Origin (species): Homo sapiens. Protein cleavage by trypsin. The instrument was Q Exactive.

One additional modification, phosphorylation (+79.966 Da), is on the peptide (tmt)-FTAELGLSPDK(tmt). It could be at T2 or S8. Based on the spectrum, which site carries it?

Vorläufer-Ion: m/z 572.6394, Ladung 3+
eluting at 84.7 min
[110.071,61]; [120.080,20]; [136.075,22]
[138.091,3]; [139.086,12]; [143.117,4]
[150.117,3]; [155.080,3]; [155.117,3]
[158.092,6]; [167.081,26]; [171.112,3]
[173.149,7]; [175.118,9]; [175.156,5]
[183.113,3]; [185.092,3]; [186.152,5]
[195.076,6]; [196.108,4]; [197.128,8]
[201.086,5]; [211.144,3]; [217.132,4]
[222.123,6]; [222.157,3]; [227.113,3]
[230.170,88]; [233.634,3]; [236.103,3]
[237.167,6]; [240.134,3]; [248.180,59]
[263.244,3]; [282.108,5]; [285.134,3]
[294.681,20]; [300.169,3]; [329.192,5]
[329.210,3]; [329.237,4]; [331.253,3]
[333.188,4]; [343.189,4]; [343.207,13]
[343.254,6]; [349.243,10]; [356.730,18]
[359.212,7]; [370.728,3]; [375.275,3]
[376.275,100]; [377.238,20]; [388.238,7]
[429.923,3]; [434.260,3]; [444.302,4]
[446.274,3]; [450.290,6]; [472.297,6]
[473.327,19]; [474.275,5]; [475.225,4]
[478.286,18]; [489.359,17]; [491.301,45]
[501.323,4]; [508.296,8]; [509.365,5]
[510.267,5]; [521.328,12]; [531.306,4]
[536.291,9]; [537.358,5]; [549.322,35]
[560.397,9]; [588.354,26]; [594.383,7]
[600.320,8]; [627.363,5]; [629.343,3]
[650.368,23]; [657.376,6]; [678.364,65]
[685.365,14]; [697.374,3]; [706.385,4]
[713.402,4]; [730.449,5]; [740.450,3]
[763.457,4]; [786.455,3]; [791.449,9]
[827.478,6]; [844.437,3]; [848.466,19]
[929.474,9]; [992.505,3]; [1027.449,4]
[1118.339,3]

The peptide is (tmt)-FTAELGLS(ph)PDK(tmt), with the modification on S8. Judged by b3+ at 549.322, b4+ at 678.364 and b6+ at 848.466, the fit is to S8 and not to T2.

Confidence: very strong
Interpreted peaks: 120.080: imm F; 230.170: whole tag; 294.681: y3++; 329.192: y4-H3PO4++; 349.243: a1+; 376.275: y1+; 377.238: b1+; 450.290: a2+; 474.275: y2-NH3+; 478.286: b2+; 491.301: y2+; 521.328: a3+; 549.322: b3+; 588.354: y3+; 650.368: a4+; 657.376: y4-H3PO4+; 678.364: b4+; 763.457: a5+; 791.449: b5+; 827.478: y6-H3PO4+; 848.466: b6+